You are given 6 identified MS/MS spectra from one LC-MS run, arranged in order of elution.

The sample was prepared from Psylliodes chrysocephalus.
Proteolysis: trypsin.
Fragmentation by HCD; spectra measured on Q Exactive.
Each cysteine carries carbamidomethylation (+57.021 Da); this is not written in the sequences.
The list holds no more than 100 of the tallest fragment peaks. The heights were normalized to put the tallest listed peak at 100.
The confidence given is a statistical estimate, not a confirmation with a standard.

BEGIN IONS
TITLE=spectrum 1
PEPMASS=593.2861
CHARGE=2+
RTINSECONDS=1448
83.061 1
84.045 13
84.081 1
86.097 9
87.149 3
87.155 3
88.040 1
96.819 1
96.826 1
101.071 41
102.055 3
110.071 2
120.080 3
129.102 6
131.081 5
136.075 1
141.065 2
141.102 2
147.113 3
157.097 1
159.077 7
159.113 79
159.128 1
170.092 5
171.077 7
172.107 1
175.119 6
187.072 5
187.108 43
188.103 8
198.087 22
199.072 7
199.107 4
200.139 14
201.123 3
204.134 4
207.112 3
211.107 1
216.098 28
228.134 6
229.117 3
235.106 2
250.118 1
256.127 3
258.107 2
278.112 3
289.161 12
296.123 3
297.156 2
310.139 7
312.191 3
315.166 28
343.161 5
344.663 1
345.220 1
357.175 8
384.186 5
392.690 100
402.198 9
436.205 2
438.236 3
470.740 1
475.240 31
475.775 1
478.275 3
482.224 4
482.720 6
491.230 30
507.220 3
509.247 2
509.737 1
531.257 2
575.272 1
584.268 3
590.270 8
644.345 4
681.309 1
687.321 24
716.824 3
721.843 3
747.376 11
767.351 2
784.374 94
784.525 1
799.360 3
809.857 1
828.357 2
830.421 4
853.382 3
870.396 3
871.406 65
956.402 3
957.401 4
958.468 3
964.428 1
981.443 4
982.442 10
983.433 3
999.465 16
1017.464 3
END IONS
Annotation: y7²⁺ at 392.690; y7 at 784.374; a2 at 159.113; y8 at 871.406; b2 at 187.108; imm(Q) at 101.071; y4 at 475.240; y9-H2O²⁺ at 491.230; int(QS) at 216.098; b3 at 315.166; y6 at 687.321; int(QS-H2O) at 198.087; y9 at 999.465; int(VQ-CO) at 200.139; imm(Q-NH3) at 84.045; y3 at 289.161; y9-NH3 at 982.442; b4 at 402.198; int(QS-CO) at 188.103; y5 at 590.270; int(PPD) at 310.139; int(VQ) at 228.134; y1 at 175.119; b4-H2O at 384.186; b5-NH3 at 482.224; y7-NH3 at 767.351; y8²⁺ at 436.205; b3-H2O at 297.156; imm(D) at 88.040
ID: SVQSPPDWGGR
Match confidence: 99%
Protein: Thaumatin-like protein (PSYICH_LOCUS2638, A0A9P0CM51)
Residues: 56-66
Taxon: Psylliodes chrysocephalus
Neutral mass: 1184.558 Da

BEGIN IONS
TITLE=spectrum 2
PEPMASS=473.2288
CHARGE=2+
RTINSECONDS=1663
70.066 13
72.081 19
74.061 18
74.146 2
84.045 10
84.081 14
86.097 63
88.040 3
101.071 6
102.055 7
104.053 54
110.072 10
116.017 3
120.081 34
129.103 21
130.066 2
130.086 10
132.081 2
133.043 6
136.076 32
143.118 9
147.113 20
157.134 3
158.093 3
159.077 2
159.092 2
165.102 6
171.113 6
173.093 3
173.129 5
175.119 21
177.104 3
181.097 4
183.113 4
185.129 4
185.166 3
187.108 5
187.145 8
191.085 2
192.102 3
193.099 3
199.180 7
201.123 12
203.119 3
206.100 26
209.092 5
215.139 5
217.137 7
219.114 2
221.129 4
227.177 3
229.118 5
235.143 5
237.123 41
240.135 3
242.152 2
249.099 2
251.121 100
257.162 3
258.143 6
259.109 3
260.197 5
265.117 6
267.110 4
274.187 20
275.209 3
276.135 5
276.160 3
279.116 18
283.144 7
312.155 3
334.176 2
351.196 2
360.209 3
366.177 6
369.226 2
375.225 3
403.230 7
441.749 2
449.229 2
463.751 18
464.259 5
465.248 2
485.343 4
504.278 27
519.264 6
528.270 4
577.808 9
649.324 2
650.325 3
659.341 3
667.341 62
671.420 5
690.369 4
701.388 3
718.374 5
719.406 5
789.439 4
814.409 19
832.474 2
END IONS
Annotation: a2 at 251.121; y5 at 667.341; imm(M) at 104.053; int(YT-CO) at 237.123; imm(F) at 120.081; imm(Y) at 136.076; y4 at 504.278; y1 at 175.119; y2 at 274.187; y6 at 814.409; imm(V) at 72.081; b2 at 279.116; imm(T) at 74.061; int(EV-CO) at 201.123; imm(E-H2O) at 84.045; y3 at 403.230; imm(E) at 102.055; int(YT) at 265.117; int(EV) at 229.118; y1-NH3 at 158.093; y2-NH3 at 257.162; y5²⁺ at 334.176; y5-H2O at 649.324
ID: MFYTEVR
Match confidence: 99%
Protein: Peptidase M24 domain-containing protein (PSYICH_LOCUS6878, A0A9P0GDS9)
Residues: 263-269
Taxon: Psylliodes chrysocephalus
Neutral mass: 944.443 Da

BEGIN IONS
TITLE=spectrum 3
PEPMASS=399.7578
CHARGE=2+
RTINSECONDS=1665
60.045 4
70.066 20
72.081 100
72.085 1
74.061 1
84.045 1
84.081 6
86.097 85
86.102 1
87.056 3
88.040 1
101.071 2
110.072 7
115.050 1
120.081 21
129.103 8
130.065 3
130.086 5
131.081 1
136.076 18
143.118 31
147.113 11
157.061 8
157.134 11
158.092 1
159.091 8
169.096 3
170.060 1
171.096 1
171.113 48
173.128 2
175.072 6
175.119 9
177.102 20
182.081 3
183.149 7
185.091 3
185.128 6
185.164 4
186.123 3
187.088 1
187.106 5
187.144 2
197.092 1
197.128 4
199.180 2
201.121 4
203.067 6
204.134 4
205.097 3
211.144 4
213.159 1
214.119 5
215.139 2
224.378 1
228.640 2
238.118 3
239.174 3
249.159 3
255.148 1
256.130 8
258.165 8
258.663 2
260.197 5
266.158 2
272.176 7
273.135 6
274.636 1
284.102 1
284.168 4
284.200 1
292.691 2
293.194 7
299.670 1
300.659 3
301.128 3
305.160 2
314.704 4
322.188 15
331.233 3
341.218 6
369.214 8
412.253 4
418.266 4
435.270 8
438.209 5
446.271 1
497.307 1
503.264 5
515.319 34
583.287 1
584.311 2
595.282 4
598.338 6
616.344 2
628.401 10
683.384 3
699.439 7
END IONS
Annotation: imm(V) at 72.081; imm(L/I) at 86.097; b2 at 171.113; y5 at 515.319; a2 at 143.118; imm(P) at 70.066; int(AL-CO) at 157.134; y1 at 147.113; y6 at 628.401; int(PSA) at 256.130; y5²⁺ at 258.165; int(ALPS) at 369.214; y1-H2O at 129.103; int(LP-CO) at 183.149; y7 at 699.439; y7-H2O²⁺ at 341.218; int(AL) at 185.128; imm(K-NH3) at 84.081; y2 at 260.197; y1-NH3 at 130.086; y4-NH3²⁺ at 201.121; y6²⁺ at 314.704; y4 at 418.266; int(LP) at 211.144; imm(S) at 60.045; y5-H2O²⁺ at 249.159; int(PSA-H2O) at 238.118; y3 at 331.233; int(PS) at 185.091; b3 at 284.200; y5-H2O at 497.307
ID: VALPSAIK
Match confidence: 99%
Protein: FAS1 domain-containing protein (PSYICH_LOCUS11310, A0A9P0D619)
Residues: 434-441
Taxon: Psylliodes chrysocephalus
Neutral mass: 797.501 Da

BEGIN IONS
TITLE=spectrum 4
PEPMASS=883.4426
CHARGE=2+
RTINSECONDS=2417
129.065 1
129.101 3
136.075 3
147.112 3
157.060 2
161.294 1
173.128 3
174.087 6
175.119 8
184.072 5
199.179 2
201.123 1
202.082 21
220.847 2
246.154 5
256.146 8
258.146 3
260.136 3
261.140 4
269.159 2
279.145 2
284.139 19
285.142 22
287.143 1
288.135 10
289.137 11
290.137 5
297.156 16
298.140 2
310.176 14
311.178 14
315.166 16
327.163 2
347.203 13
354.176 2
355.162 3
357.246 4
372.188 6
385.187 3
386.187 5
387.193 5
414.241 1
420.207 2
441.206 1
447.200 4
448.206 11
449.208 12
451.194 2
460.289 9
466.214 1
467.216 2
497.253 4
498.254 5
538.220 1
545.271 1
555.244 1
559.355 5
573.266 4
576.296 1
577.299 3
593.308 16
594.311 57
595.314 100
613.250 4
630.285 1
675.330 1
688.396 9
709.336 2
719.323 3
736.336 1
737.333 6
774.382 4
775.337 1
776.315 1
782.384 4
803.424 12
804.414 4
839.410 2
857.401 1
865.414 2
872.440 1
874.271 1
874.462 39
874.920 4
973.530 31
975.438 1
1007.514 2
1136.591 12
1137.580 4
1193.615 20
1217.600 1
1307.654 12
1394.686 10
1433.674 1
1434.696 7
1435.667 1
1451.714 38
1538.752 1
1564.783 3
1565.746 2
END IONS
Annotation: y8 at 874.462; y14 at 1451.714; y9 at 973.530; b2 at 202.082; y11 at 1193.615; b3-H2O at 297.156; b3 at 315.166; y3 at 347.203; y7 at 803.424; y10 at 1136.591; y12 at 1307.654; y13 at 1394.686; y6 at 688.396; y4 at 460.289; y1 at 175.119; y14-NH3 at 1434.696; b4 at 372.188; a2 at 174.087; y5 at 559.355; b2-H2O at 184.072; y2 at 246.154; b6 at 573.266; b7-NH3 at 613.250; y15-NH3²⁺ at 774.382; precursor-NH3²⁺ at 874.920; imm(Y) at 136.075; int(SIG) at 258.146; b4-NH3 at 355.162; int(SI-CO) at 173.128; y15 at 1564.783; b3-NH3 at 298.140; b4-H2O at 354.176; b5-H2O at 441.206; b7 at 630.285; b8-H2O at 775.337; b8-NH3 at 776.315; b6-H2O at 555.244; int(SI) at 201.123
ID: NSIGSNGYVADEVITAR
Match confidence: 99%
Protein: Cytosol aminopeptidase domain-containing protein (PSYICH_LOCUS10985, A0A9P0D4G5)
Residues: 390-406
Taxon: Psylliodes chrysocephalus
Neutral mass: 1764.871 Da

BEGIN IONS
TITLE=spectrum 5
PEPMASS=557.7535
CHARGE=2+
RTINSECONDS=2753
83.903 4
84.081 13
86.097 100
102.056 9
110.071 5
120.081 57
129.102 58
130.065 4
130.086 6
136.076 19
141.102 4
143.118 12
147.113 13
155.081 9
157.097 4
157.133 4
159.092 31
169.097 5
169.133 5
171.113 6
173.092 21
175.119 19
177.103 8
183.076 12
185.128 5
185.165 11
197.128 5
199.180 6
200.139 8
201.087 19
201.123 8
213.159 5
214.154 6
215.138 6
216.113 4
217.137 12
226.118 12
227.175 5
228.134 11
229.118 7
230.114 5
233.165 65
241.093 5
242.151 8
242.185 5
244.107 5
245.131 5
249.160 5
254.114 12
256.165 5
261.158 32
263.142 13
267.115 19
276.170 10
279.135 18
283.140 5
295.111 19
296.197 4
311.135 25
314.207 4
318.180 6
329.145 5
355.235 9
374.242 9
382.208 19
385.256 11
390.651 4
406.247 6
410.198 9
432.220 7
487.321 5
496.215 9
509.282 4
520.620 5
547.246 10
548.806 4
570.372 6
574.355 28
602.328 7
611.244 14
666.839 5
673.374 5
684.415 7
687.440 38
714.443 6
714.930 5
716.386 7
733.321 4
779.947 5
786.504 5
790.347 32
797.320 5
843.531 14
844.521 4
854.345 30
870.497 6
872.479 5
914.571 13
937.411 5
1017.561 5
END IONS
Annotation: imm(L/I) at 86.097; a2 at 233.165; imm(F) at 120.081; y7-CH4SO at 790.347; b2 at 261.158; imm(W) at 159.092; y7 at 854.345; y1 at 175.119; y5 at 611.244; y5-CH4SO at 547.246; y4 at 496.215; y4-CH4SO at 432.220; b3 at 318.180; y8-CH4SO at 937.411; y6 at 797.320; y6-NH3²⁺ at 390.651; y6-CH4SO at 733.321
ID: LFGWDSSM(ox)R
Match confidence: 99%
Protein: Apolipophorin (PSYICH_LOCUS3168, A0A9P0CET2)
Residues: 2983-2991
Taxon: Psylliodes chrysocephalus
Neutral mass: 1113.492 Da
Further peaks fit a co-eluting peptide: LKVEWFWNGKPLR (3+, m/z 558.32): b2 at 242.185; y3 at 385.256; y5 at 570.372; y6 at 684.415; y8 at 1017.561

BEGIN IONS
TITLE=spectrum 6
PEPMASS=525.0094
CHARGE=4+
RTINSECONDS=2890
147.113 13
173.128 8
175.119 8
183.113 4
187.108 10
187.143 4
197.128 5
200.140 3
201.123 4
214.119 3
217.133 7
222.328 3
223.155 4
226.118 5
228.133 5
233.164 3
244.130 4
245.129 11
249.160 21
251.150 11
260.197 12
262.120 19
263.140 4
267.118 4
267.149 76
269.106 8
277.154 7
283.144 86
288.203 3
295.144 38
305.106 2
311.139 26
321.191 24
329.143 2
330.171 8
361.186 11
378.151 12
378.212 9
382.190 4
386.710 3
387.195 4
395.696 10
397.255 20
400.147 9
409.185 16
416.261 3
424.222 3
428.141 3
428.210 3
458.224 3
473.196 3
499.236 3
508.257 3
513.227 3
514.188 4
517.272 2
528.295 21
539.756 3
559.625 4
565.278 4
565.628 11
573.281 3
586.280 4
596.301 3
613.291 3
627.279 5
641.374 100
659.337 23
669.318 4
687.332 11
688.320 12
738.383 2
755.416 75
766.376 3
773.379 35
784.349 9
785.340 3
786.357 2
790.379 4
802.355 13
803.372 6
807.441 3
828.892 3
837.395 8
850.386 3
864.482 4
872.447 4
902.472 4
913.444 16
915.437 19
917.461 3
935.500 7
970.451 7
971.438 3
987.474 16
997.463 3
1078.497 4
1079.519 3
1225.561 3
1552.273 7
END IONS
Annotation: a2 at 283.144; y6 at 773.379; b2 at 311.139; y5 at 659.337; y4 at 528.295; y3 at 397.255; y8 at 987.474; y1 at 147.113; y2 at 260.197; int(MMH) at 400.147; y14²⁺ at 837.395; y5²⁺ at 330.171; y8-NH3 at 970.451; int(NMMH) at 514.188; y6²⁺ at 387.195; b6-H2O²⁺ at 382.190; y7 at 872.447; b8 at 997.463; b8²⁺ at 499.236; y15³⁺ at 596.301; b3 at 424.222; int(NDKD) at 473.196; y14-NH3²⁺ at 828.892; b10²⁺ at 613.291; y7-NH3²⁺ at 428.210; int(DVN) at 329.143
ID: FYLNDKDTIDVNMMHIK
Match confidence: 99%
Protein: Serpin domain-containing protein (PSYICH_LOCUS9422, A0A9P0D215)
Residues: 248-264
Taxon: Psylliodes chrysocephalus
Neutral mass: 2096.008 Da
Further peaks fit a co-eluting peptide: FFNPQQLR (2+, m/z 525.28): y1 at 175.119; y2 at 288.203; b2 at 295.144; b3 at 409.185; y3 at 416.261; y5 at 641.374; y6 at 755.416